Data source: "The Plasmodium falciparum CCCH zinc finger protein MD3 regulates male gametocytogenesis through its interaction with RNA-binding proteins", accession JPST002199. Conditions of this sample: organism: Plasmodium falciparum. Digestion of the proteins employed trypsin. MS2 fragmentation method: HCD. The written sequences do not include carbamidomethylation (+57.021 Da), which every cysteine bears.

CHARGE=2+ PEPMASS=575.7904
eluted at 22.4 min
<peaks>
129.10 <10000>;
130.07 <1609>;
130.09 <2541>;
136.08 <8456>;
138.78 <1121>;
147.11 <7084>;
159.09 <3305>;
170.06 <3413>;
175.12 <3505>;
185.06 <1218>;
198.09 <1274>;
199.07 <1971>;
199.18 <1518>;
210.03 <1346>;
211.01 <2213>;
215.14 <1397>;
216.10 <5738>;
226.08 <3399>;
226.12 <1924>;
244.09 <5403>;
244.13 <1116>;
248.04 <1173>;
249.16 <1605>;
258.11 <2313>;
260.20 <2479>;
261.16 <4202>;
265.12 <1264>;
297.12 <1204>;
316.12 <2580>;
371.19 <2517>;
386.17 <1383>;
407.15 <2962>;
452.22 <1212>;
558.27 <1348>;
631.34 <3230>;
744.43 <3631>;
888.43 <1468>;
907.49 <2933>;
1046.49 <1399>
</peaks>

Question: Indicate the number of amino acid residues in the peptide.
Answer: 9 amino acid residues.

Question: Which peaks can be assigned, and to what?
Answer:
- 147.11: y1 +K
- 261.16: y2 +N
- 631.34: y5 +EQI
- 744.43: y6 +I
- 907.49: y7 +Y
- 244.09: b2 +NE
- 407.15: b3 +Y
- 129.10: y1-H2O
- 130.09: y1-NH3
- 244.13: y2-NH3
- 226.08: b2-H2O
- 216.10: a2
- 258.11: internal EQ
- 371.19: internal IEQ
- 136.08: imm(Y)

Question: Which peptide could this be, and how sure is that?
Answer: NEYIEQINK
Probability correct: 0.98
Alternatives: none

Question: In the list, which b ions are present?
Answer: b2 and b3.